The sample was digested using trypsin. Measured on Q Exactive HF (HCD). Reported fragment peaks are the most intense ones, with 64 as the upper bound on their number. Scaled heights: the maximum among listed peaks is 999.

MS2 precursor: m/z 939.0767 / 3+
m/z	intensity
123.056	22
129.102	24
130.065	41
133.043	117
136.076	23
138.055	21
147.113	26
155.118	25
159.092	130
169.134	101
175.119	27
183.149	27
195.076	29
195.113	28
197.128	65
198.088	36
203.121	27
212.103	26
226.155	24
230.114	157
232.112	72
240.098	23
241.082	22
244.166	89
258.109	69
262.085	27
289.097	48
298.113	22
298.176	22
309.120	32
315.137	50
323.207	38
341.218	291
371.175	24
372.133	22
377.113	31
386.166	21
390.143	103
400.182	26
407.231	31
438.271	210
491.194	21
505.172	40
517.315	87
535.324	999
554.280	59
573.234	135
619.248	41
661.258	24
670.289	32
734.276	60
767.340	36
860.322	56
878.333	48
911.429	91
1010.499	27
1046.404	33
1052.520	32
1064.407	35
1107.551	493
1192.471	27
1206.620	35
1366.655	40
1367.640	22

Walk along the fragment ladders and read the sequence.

At charge 3+, a precursor m/z of 939.0767 gives a neutral mass of 2814.208 Da.

y ions: C-terminus first, starting mass water plus a proton (19.018):
y1 147.113: +128.095 = K
y2 244.166: +97.053 = P
y3 341.218: +97.052 = P
y4 438.271: +97.053 = P
y5 535.324: +97.053 = P
y? 911.429: +376.105 = residues not identified by this step
y? 1010.499: +99.070 = V
y? 1107.551: +97.052 = P
y? 1206.620: +99.069 = V
y? 1366.655: +160.035 = C(+57.02)
MH+ minus the last y ion: 1448.56 = residues not identified by this step

Beginning at a proton (1.007), read the b ions from the N-terminus:
b2 230.114: +229.107 = a gap, perhaps Q + T
b3 390.143: +160.029 = C(+57.02)
b4 491.194: +101.051 = T
b5 619.248: +128.054 = Q
b6 734.276: +115.028 = D
b8 878.333: +144.057 = a gap, perhaps G + S
b9 1064.407: +186.074 = W
b10 1192.471: +128.064 = Q

Across the two ladders, b 1192.471 to the complement of y 1366.655: 257.10 = a gap, perhaps A + W, or C(+57.02) + P, or E + Q

So far the sequence reads <gap 229.107>C(+57.02)TQD<gap 144.057>WQ<gap 257.10>C(+57.02)VPV<gap 376.105>PPPPK, with masses in place of the unread parts.

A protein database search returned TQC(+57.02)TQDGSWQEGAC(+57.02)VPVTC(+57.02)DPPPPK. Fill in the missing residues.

- TQ: calculated 229.106, observed 229.107
- GS: calculated 144.053, observed 144.057
- EGA: calculated 257.101, observed 257.10
- TC(+57.02)D: calculated 376.105, observed 376.105
Whole peptide: calculated 2814.205 Da, measured 2814.208.

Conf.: 0.99
Explained peaks: y1 (147.11); y2 (244.17); y3 (341.22); y4 (438.27); y5 (535.32); y8 (911.43); y9 (1010.50); y10 (1107.55); y10 2+ (554.28); y11 (1206.62); y12 (1366.66); b2 (230.11); b3 (390.14); b4 (491.19); b5 (619.25); b6 (734.28); b8 (878.33); b9 (1064.41); b10 (1192.47); y1-H2O (129.10); y2-H2O (226.16); y3-H2O (323.21); b2-H2O (212.10); b3-H2O (372.13); b8-H2O (860.32); b9-H2O (1046.40); int. VP-CO (169.13); int. PP (195.11); int. VP (197.13); int. QE-H2O (240.10); int. QE (258.11); int. C(+57.02)T (262.09); int. QC(+57.02) (289.10); int. PVT (298.18); int. TC(+57.02)D (377.11); int. QEGA (386.17); int. C(+57.02)TQD (505.17); int. PVTC(+57.02)D (573.23); int. PVTC(+57.02)DP (670.29); Imm-C(cam) (133.04); Imm-W (159.09)